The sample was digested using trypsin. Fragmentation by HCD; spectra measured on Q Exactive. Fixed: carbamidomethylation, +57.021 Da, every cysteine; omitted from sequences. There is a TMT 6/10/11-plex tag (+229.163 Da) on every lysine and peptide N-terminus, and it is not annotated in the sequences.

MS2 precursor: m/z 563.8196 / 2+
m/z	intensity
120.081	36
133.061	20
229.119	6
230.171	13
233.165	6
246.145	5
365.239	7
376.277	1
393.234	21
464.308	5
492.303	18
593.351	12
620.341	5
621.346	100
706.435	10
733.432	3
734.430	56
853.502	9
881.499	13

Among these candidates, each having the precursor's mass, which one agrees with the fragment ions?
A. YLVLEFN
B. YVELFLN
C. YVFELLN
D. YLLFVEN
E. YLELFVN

B. Matched b and y ions per candidate: 2 for A, 7 for B, 5 for C, 2 for D and 2 for E.

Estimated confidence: 99%
Peak identities:
| m/z | ion |
|---|---|
| 120.081 | imm. F |
| 133.061 | y1 |
| 229.119 | y2-NH3 |
| 230.171 | tag ion |
| 246.145 | y2 |
| 365.239 | a1 |
| 393.234 | b1 |
| 464.308 | a2 |
| 492.303 | b2 |
| 593.351 | a3 |
| 621.346 | b3 |
| 706.435 | a4 |
| 734.430 | b4 |
| 853.502 | a5 |
| 881.499 | b5 |